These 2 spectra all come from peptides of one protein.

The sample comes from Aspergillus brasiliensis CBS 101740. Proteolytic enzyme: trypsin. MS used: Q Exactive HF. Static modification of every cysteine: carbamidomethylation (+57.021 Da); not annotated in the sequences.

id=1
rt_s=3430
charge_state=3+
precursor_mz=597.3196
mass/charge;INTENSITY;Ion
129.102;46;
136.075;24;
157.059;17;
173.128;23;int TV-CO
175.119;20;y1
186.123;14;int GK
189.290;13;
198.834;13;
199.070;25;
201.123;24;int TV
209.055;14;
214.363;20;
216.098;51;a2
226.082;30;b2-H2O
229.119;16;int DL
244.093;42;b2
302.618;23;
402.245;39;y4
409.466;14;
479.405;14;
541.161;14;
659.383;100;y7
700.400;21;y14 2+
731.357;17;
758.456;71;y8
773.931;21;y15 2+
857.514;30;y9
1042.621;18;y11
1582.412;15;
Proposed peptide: NEFDLEGKVVGTVAVGR, 99%

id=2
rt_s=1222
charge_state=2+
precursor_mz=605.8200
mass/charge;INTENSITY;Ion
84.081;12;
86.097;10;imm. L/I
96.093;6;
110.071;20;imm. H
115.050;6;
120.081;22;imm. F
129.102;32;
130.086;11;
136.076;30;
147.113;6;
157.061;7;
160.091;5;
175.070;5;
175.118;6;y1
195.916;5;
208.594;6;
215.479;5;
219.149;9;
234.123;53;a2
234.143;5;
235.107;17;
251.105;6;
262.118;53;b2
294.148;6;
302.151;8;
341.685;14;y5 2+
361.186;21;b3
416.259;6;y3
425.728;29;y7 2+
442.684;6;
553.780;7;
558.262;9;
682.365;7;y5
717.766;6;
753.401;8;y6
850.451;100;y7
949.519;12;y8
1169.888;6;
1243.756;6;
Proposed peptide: NFVPAHEQIR, 99%

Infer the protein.
Formate dehydrogenase (ASPBRDRAFT_132104, A0A1L9UBY3).

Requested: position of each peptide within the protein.
NFVPAHEQIR (192-201), NEFDLEGKVVGTVAVGR (213-229).

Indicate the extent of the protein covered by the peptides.
Of 419 residues, they cover 27 (6%).